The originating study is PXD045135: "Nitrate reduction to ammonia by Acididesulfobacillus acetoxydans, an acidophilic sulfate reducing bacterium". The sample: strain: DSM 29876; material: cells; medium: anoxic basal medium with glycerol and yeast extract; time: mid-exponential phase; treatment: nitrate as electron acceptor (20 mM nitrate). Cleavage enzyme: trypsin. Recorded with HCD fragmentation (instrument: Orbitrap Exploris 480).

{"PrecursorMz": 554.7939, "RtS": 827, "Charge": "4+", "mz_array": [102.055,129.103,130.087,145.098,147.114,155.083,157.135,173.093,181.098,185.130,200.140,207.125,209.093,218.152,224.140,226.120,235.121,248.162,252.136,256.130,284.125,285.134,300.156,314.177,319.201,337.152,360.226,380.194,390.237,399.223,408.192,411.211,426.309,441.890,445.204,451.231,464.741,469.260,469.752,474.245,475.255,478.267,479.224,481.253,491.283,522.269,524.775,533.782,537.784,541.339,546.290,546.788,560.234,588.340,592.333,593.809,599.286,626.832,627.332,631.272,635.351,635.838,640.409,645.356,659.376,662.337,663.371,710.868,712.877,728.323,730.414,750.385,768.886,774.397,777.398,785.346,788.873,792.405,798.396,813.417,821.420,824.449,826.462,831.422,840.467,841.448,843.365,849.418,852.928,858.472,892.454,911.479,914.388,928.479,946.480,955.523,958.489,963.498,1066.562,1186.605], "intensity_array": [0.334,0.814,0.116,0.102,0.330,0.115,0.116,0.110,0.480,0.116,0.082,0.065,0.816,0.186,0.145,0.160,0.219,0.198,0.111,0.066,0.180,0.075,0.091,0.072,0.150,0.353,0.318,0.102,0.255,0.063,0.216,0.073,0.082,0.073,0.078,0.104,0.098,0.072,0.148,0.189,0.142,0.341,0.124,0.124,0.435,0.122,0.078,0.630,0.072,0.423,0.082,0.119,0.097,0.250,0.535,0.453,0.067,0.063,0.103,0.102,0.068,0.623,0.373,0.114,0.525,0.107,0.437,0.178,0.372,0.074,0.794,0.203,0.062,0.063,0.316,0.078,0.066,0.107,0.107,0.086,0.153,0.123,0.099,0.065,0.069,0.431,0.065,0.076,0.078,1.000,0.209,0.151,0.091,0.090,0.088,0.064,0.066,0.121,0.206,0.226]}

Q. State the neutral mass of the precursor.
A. In daltons, 2215.146, from (m/z − 1.00728) × 4.

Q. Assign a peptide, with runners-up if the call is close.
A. KLALDVADNKSDPGEATTAATK
Estimated probability: 99%

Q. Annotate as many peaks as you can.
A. 102.055 (immonium E) | 129.103 (y1-H2O) | 130.087 (y1-NH3) | 147.114 (y1) | 248.162 (y2) | 284.125 (internal-PGE) | 300.156 (internal-ALD) | 319.201 (y3) | 390.237 (y4) | 399.223 (internal-ALDV) | 426.309 (b4) | 445.204 (internal-DNKS) | 464.741 (y10-H2O²⁺) | 491.283 (y5) | 541.339 (b5) | 592.333 (y6) | 626.832 (b12-H2O²⁺) | 627.332 (b12-NH3²⁺) | 635.838 (b12²⁺) | 640.409 (b6) | 645.356 (y7-H2O) | 663.371 (y7) | 712.877 (b14²⁺) | 768.886 (b15-NH3²⁺) | 774.397 (y8-H2O) | 777.398 (b15²⁺) | 788.873 (y16²⁺) | 792.405 (y8) | 826.462 (b8) | 831.422 (y9-H2O) | 928.479 (y10-H2O) | 946.480 (y10)

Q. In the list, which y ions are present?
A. y1, y2, y3, y4, y5, y6, y7, y8, y10 and y16.

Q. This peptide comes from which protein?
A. Extracellular ligand-binding receptor (DEACI_0435, A0A8S0XAH4), residues 77 to 98.

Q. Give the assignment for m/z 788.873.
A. The ion y16²⁺ accounts for m/z 788.873: the last 16 residues (ADNKSDPGEATTAATK), charge 2+.